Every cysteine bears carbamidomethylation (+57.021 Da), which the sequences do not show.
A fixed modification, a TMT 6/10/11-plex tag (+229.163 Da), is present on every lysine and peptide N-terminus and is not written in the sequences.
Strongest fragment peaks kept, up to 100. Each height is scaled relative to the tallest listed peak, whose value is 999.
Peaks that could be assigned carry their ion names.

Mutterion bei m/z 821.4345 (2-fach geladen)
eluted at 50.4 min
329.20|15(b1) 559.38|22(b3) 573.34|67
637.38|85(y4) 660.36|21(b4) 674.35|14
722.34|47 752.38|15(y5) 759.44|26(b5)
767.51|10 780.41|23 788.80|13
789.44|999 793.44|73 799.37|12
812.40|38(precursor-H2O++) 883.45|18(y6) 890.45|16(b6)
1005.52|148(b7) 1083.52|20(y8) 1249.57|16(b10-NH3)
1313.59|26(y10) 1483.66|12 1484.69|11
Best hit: VTETVMN[Deamidated]GGM[Oxidation]K
Estimated confidence: 0.99
PTMs: deamidation on N7 and oxidation on M10
Elemental formula: C63[13C]8H122N14[15N]2O23S2
Calculated mass: 1640.8519 Da
Mass error: +1.5 ppm
Share of listed intensity explained: 27%
Bonds covered: 6 of 10
Protein's organism: Homo sapiens
Neutral mass: 1640.854 Da
Residues whose order the peaks leave open: T2-E3, G8-K11

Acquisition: Sampled organism(s): Homo sapiens. The sample: run type: fraction series; strain: Jurkat; material: cells; health: T-cell acute lymphoblastic leukemia cell line; time: 4 hours; tmt channels: vehicle (DMSO) x3, ALV1 1 µM, ALV2 1 µM; fraction: 2. Protease for the digest: trypsin. Fragmentation by CID; spectra measured on Orbitrap Fusion Lumos. Fragment m/z values are accurate only to about 0.5.